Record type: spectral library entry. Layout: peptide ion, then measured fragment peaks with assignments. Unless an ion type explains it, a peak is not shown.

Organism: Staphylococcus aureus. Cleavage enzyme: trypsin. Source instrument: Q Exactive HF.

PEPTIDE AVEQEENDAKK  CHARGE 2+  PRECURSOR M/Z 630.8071
1. 102.055 | 18 [imm E]
2. 129.103 | 68 [y1-H2O]
3. 130.087 | 24 [y1-NH3]
4. 143.118 | 100 [a2]
5. 147.113 | 51 [y1]
6. 171.113 | 41 [b2]
7. 275.208 | 11 [y2]
8. 339.167 | 20 [internal VEQ-H2O]
9. 346.245 | 14 [y3]
10. 355.125 | 16 [internal EEN-H2O]
11. 357.177 | 26 [internal VEQ]
12. 373.136 | 15 [internal EEN]
13. 486.220 | 13 [internal VEQE]
14. 536.749 | 11 [y9-H2O 2+]
15. 575.315 | 13 [y5]
16. 704.358 | 13 [y6]
17. 833.401 | 19 [y7]
18. 944.435 | 10 [y8-NH3]
19. 1090.502 | 14 [y9]
Estimated confidence: 0.99

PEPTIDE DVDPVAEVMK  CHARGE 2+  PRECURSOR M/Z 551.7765
1. 84.045 | 10 [imm E-H2O]
2. 84.081 | 24 [imm K-NH3]
3. 88.040 | 7 [a1]
4. 102.055 | 7 [imm E]
5. 129.102 | 23 [y1-H2O]
6. 130.086 | 15 [y1-NH3]
7. 147.113 | 24 [y1]
8. 187.108 | 100 [a2]
9. 215.103 | 20 [b2]
10. 268.166 | 7 [internal PVA]
11. 278.153 | 10 [y2]
12. 300.155 | 13 [internal VAE]
13. 377.222 | 7 [y3]
14. 397.208 | 16 [internal PVAE]
15. 496.277 | 7 [internal PVAEV]
16. 577.301 | 14 [y5]
17. 773.423 | 9 [y7]
Estimated confidence: 0.99